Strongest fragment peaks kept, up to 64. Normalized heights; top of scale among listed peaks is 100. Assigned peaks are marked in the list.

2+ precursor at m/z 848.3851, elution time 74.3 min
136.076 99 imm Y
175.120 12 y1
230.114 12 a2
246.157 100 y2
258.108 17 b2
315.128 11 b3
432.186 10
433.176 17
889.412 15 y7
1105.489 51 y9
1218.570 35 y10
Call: QEGYISEWNVEDAR
Confidence: high, 99%
Close rivals: none close
Elemental formula: C73H106N20O27
Monoisotopic mass: 1694.7536 Da
Mass error: +1.2 ppm
Explained intensity: 93%
Bonds covered: 7 of 13
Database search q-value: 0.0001
Measured neutral mass: 1694.756 Da
Order not shown by the fragments: Q1-E2, S6-E7, W8-D12

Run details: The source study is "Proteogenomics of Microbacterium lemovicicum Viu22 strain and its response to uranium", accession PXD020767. Sample organism: Microbacterium sp. LEw-1055. Conditions of this sample: strain: Viu22. Digestion: trypsin. Instrument: Q Exactive HF.